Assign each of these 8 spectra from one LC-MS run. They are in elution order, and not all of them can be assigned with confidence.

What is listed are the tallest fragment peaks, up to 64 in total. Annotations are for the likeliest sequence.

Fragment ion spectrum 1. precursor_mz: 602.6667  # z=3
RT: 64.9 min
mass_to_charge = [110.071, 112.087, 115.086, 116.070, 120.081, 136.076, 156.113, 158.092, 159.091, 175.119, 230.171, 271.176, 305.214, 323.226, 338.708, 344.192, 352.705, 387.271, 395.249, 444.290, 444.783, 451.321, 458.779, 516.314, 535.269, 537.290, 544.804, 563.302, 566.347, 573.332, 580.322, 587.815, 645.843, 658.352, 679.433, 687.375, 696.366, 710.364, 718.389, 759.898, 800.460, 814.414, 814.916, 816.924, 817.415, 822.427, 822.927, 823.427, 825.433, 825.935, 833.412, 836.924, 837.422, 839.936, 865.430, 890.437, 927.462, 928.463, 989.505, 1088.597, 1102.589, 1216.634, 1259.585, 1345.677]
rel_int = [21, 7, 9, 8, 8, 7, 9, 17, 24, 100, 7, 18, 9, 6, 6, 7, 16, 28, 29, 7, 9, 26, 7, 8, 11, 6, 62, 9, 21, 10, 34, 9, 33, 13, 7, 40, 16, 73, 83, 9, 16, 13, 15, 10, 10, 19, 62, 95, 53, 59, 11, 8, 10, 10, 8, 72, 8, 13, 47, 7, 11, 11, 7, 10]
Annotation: 112.09 is immonium R-NH3, 158.09 is y1-NH3, 175.12 is y1, 271.18 is y2-NH3, 305.21 is cleaved tag, 344.19 is b3-NH3 2+, 352.71 is b3 2+, 387.27 is y3, 458.78 is b5 2+, 516.31 is y4, 544.80 is b7 2+, 573.33 is b2-NH3, 580.32 is b8 2+, 645.84 is b9 2+, 687.38 is b3-NH3, 710.36 is b10 2+, 718.39 is y6, 759.90 is b11 2+, 800.46 is b4-NH3, 833.41 is y7, 890.44 is y8, 989.51 is y9, 1088.60 is b7, 1102.59 is y10, 1216.63 is y11, 1345.68 is y12
Possible peptides:
#1 (+304.21)-RENIVGDAMEVLR, 99%
Calculated mass: 1804.9790 Da
Protein match: Probable E3 ubiquitin-protein ligase HERC4 (HERC4, Q5GLZ8)
Taxon: Homo sapiens

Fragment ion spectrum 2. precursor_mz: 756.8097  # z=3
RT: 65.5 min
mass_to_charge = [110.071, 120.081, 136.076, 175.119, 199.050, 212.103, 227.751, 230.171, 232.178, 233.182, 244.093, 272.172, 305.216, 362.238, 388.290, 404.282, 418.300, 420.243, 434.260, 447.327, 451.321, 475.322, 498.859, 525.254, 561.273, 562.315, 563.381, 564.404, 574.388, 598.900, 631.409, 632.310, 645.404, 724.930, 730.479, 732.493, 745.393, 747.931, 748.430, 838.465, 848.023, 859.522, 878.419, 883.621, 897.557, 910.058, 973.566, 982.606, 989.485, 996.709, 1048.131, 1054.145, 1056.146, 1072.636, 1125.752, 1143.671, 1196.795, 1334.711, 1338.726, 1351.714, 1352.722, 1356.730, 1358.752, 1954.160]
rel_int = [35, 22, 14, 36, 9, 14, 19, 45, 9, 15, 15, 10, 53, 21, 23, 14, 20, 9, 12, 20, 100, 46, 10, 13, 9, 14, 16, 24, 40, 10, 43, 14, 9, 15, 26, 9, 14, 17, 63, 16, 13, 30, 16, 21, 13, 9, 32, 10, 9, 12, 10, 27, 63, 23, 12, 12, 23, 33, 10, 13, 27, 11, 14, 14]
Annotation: 305.22 is cleaved tag, 362.24 is b1, 447.33 is a2, 451.32 is y1, 475.32 is b2, 498.86 is y3 2+, 563.38 is y4 2+, 574.39 is b3, 598.90 is y5 2+, 631.41 is b4, 730.48 is b5, 848.02 is y10 2+, 859.52 is b6, 883.62 is y2, 897.56 is y11 2+, 973.57 is b7, 996.71 is y3, 1072.64 is b8, 1125.75 is y4, 1143.67 is b9, 1196.80 is y5
Possible peptides:
#1 (+304.21)-GIVGVENVAELK(+304.21)K(+304.21), 99%
Calculated mass: 2267.4035 Da
Protein match: Glycogen phosphorylase, liver form (PYGL, P06737)
Taxon: Homo sapiens

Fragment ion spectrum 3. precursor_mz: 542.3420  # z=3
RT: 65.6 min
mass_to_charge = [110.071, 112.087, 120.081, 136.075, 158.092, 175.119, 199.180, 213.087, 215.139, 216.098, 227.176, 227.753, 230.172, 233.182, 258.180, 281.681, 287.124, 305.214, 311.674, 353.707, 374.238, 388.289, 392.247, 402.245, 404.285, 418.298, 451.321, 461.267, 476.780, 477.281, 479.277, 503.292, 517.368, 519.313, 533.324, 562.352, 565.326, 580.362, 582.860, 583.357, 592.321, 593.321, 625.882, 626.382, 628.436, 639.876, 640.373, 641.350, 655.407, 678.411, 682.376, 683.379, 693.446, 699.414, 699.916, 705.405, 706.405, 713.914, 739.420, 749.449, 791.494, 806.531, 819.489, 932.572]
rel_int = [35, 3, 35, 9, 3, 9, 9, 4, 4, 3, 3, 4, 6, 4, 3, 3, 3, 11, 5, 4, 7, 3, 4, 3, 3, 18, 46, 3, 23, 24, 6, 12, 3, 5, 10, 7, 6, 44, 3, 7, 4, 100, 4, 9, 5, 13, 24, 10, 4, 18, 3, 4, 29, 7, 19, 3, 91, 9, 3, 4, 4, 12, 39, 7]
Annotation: 199.18 is internal IL-CO, 227.18 is internal IL, 281.68 is y2-H2O 2+, 305.21 is cleaved tag, 392.25 is b1, 451.32 is y1, 461.27 is b2-H2O, 479.28 is b2, 562.35 is y2-H2O, 565.33 is a3, 580.36 is y2, 593.32 is b3, 678.41 is a4, 693.45 is y3, 706.41 is b4, 791.49 is a5, 806.53 is y4, 819.49 is b5, 932.57 is b6
Possible peptides:
#1 (+304.21)-SSNILLLEK(+304.21), 99%
Calculated mass: 1624.0057 Da
Protein match: Mitogen-activated protein kinase kinase kinase 21 (MAP3K21, Q5TCX8)
Taxon: Homo sapiens

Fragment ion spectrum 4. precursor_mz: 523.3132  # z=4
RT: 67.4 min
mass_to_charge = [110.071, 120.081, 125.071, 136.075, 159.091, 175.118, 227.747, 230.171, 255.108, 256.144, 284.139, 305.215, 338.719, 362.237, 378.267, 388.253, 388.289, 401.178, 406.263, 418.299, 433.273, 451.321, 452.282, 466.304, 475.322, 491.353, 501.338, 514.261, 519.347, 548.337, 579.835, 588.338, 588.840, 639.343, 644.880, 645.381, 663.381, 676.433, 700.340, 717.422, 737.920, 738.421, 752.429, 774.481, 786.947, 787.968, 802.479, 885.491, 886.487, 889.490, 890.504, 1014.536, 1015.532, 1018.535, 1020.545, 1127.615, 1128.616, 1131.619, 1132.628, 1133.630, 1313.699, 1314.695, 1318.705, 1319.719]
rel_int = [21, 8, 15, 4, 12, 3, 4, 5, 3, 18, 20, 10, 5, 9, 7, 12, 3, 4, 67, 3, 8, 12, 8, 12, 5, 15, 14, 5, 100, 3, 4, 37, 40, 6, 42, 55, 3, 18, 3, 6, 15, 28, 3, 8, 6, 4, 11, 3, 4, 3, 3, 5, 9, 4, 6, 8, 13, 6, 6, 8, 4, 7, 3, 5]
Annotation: 159.09 is immonium W, 256.14 is internal PW-CO, 284.14 is internal PW, 305.22 is cleaved tag, 338.72 is y3 2+, 378.27 is a1, 388.25 is y4 2+, 401.18 is internal EDR, 406.26 is b1, 451.32 is y1, 466.30 is y5 2+, 491.35 is a2, 501.34 is b2-H2O, 514.26 is internal LEDR, 519.35 is b2, 588.34 is y7 2+, 588.84 is y7 2+ iso1, 644.88 is y8 2+, 645.38 is y8 2+ iso1, 676.43 is y3, 737.92 is y9 2+, 774.48 is a4, 802.48 is b4
Possible peptides:
#1 (+304.21)-TIPWLEDRVPQK(+304.21), 99%
Calculated mass: 2089.2181 Da
Protein match: Alpha-actinin-4 (ACTN4, O43707)
Taxon: Homo sapiens

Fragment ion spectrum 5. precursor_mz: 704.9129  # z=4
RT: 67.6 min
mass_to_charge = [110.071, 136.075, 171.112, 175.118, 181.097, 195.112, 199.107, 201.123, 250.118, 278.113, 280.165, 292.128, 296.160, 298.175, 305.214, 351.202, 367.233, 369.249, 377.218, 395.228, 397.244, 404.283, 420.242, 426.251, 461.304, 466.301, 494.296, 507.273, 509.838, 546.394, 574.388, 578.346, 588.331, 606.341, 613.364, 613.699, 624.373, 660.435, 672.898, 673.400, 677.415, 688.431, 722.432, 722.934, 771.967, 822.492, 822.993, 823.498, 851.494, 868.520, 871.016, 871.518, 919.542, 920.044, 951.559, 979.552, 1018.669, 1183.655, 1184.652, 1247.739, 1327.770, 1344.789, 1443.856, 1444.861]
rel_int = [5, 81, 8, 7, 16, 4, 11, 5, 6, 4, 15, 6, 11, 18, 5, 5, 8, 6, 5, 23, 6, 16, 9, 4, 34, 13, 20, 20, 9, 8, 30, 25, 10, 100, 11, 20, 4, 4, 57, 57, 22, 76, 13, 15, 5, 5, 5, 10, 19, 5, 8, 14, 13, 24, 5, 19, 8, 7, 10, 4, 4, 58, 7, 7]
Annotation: 136.08 is immonium Y, 171.11 is internal GI, 175.12 is y1, 181.10 is internal PT-H2O, 195.11 is internal PP, 199.11 is internal PT, 201.12 is internal TV, 250.12 is internal NY-CO, 278.11 is internal NY, 280.17 is internal PTV-H2O, 292.13 is internal YQ, 296.16 is internal PPT, 298.18 is internal PTV, 305.21 is cleaved tag, 395.23 is internal PPTV, 397.24 is internal PTVV, 404.28 is b1, 461.30 is b2, 494.30 is internal PPTVV, 509.84 is y6 2+, 546.39 is a3, 574.39 is b3, 613.36 is y15 3+, 613.70 is y15 3+ iso1, 624.37 is y9 2+, 660.44 is a4, 672.90 is y10 2+, 673.40 is y10 2+ iso1, 688.43 is b4, 722.43 is y11 2+, 722.93 is y11 2+ iso1, 771.97 is y12 2+, 822.49 is y13 2+, 822.99 is y13 2+ iso1, 823.50 is a5, 851.49 is b5, 871.02 is y14 2+, 871.52 is y14 2+ iso1, 919.54 is y15 2+, 920.04 is y15 2+ iso1, 951.56 is a6, 979.55 is b6, 1018.67 is y6, 1247.74 is y9, 1327.77 is y10-NH3, 1344.79 is y10, 1443.86 is y11, 1444.86 is y11 iso1
Possible peptides:
#1 (+304.21)-VGINYQPPTVVPGGDLAK(+304.21)VQR, 99%
Calculated mass: 2815.6205 Da

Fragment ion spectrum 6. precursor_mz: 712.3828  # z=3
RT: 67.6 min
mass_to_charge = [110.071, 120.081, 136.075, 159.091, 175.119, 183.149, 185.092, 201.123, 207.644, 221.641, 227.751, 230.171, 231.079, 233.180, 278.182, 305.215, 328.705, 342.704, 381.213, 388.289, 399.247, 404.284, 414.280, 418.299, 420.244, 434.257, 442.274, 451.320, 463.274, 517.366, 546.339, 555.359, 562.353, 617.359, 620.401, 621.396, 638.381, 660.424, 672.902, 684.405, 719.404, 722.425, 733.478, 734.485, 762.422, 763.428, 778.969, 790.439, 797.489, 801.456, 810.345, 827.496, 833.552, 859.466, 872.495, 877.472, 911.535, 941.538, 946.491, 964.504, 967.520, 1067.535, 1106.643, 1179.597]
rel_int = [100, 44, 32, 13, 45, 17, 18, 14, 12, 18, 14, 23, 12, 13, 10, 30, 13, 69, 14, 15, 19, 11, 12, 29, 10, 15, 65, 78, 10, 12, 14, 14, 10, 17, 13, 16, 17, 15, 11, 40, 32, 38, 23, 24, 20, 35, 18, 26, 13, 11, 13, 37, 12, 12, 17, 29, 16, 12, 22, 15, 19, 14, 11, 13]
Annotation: 110.07 is immonium H, 175.12 is y1, 221.64 is b1 2+, 278.18 is b2 2+, 305.22 is cleaved tag, 342.70 is b3 2+, 399.25 is b4 2+, 414.28 is a1, 442.27 is b1, 555.36 is b2, 684.41 is b3, 797.49 is b4, 911.54 is b5
Possible peptides:
#1 (+304.21)-HLEINPDHPIM(+15.99)ETLR, 75%
#2 (+304.21)-HLEINPDH(+15.99)PIMETLR, 10%
Positional isomers that this scan does not fully resolve.
Protein match: Putative heat shock protein HSP 90-beta-3 (HSP90AB3P, Q58FF7)
Taxon: Homo sapiens

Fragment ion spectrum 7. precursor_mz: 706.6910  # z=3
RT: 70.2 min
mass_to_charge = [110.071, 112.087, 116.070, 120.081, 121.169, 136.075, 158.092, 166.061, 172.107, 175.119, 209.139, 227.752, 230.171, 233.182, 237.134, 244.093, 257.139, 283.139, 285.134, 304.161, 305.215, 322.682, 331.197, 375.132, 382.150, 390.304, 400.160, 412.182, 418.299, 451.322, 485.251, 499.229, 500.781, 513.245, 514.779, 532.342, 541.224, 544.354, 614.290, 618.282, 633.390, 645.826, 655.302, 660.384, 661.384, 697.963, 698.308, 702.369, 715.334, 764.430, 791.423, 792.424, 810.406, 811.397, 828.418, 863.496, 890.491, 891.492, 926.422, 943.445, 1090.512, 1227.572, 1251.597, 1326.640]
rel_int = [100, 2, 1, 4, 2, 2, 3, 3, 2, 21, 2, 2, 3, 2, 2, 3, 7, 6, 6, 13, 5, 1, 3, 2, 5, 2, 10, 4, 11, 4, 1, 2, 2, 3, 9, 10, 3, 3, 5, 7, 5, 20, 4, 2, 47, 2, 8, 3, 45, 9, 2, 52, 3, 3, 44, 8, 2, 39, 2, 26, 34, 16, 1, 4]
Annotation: 110.07 is immonium H, 112.09 is immonium R-NH3, 120.08 is immonium F, 158.09 is y1-NH3, 175.12 is y1, 209.14 is internal VH-CO, 237.13 is internal VH, 244.09 is internal NE, 257.14 is internal HF-CO, 283.14 is internal PGQ, 285.13 is internal HF, 304.16 is y2, 305.22 is cleaved tag, 375.13 is internal NEM, 390.30 is a1, 400.16 is internal HFD, 412.18 is internal PGQE, 418.30 is b1, 499.23 is internal VHFD, 513.25 is internal HFDL, 514.78 is b6 2+, 532.34 is b2, 541.22 is internal PGQEE, 614.29 is y10 2+, 618.28 is y5, 633.39 is a3, 645.83 is b8 2+, 661.38 is b3, 698.31 is y6-NH3, 702.37 is b9 2+, 715.33 is y6, 764.43 is a4, 792.42 is b4, 810.41 is y7-H2O, 811.40 is y7-NH3, 828.42 is y7, 863.50 is a5, 891.49 is b5, 926.42 is y8-NH3, 943.45 is y8, 1090.51 is y9, 1227.57 is y10, 1326.64 is y11
Possible peptides:
#1 (+304.21)-INEMVHFDLPGQEER, 99%
Calculated mass: 2117.0536 Da
Protein match: ATPase family AAA domain-containing protein 3A (ATAD3A, Q9NVI7)
Taxon: Homo sapiens

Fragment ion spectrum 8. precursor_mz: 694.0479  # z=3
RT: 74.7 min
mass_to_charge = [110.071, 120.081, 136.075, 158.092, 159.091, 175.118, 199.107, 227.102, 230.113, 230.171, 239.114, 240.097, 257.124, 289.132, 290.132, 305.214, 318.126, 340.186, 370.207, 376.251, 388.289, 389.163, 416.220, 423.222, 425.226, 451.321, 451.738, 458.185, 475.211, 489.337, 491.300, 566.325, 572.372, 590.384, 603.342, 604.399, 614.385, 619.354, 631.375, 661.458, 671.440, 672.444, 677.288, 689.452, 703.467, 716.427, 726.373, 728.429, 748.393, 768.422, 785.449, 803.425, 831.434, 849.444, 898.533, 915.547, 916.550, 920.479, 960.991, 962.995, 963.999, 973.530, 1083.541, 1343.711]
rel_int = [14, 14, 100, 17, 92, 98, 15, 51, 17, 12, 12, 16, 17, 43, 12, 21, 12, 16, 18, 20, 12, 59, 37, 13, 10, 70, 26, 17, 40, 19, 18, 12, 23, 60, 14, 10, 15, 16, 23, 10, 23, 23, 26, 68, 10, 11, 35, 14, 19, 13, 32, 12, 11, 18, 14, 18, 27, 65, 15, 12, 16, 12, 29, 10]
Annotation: 136.08 is immonium Y, 159.09 is immonium W, 305.21 is cleaved tag, 451.32 is y1, 491.30 is b1, 614.39 is y2, 619.35 is b2, 728.43 is y3, 748.39 is b3, 768.42 is y4-NH3, 785.45 is y4, 831.43 is b4-H2O, 849.44 is b4, 898.53 is y5, 920.48 is b5, 1083.54 is b6
Possible peptides:
#1 (+304.21)-WQETAYVLGNYK(+304.21), 99%
Calculated mass: 2079.1286 Da
Protein match: RING finger protein unkempt homolog (UNK, Q9C0B0)
Taxon: Homo sapiens
Probable second peptide in the scan: (+304.21)-RYDLEQGLGDLLTER/3 at m/z 694.71, with 175.12 is y1, 631.38 is y5, 803.43 is y7, 973.53 is y9, 1343.71 is y12

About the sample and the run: Material from Homo sapiens was analysed. Sample conditions: material: cells. The proteins had been digested by trypsin. Method used for fragmentation: HCD.